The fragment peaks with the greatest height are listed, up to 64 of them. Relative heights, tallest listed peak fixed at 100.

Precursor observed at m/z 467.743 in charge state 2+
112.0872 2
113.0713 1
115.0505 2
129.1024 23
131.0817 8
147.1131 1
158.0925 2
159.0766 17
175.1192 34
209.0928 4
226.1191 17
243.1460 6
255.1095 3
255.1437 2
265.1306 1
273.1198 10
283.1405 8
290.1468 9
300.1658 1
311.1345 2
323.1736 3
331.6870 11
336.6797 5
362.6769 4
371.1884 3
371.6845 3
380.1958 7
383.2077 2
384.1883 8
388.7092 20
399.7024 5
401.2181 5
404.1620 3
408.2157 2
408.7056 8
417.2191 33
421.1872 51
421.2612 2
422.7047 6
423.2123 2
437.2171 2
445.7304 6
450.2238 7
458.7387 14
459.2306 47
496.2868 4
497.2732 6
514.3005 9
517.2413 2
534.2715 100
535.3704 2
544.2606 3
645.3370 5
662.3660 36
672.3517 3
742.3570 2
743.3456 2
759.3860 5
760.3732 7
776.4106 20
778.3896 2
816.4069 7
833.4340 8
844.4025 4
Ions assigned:
112.0872 → imm. R-NH3
131.0817 → a2
158.0925 → y1-NH3
159.0766 → b2
175.1192 → y1
243.1460 → internal-NK
255.1095 → b3-H2O
273.1198 → b3
290.1468 → y2
300.1658 → internal-GNK
323.1736 → b6++
331.6870 → y5++
371.6845 → b7-H2O++
380.1958 → y6-NH3++
383.2077 → b4-H2O
384.1883 → b4-NH3
388.7092 → y6++
401.2181 → b4
404.1620 → y3-NH3
408.2157 → y7-H2O++
408.7056 → y7-NH3++
417.2191 → y7++
421.1872 → y3
458.7387 → p-H2O++
459.2306 → p-NH3++
496.2868 → b5-H2O
497.2732 → b5-NH3
514.3005 → b5
517.2413 → y4-NH3
534.2715 → y4
645.3370 → b6
662.3660 → y5
742.3570 → b7-H2O
743.3456 → b7-NH3
759.3860 → y6-NH3
760.3732 → b7
776.4106 → y6
816.4069 → y7-NH3
833.4340 → y7
Peptide candidates:
1. TGNKLMDR - very strong, 99%
Formula: C37H67N13O13S
Cleavages seen: 7 of 7
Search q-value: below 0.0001
Protein's organism: Methanococcus maripaludis
Order taken from the database: none

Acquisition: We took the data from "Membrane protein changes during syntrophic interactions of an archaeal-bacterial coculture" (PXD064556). The study's record names Nitratidesulfovibrio vulgaris str. Hildenborough and Methanococcus maripaludis S2. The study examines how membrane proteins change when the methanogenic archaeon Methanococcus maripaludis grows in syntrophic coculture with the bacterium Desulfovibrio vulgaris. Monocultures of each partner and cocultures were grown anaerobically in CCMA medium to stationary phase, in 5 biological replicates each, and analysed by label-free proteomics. Sample conditions: treatment: monoculture; material: whole cells; medium: CCMA medium, anaerobic, 37 °C; time: stationary phase. Enzyme: trypsin. Spectra were recorded on Orbitrap Exploris 480 using HCD fragmentation.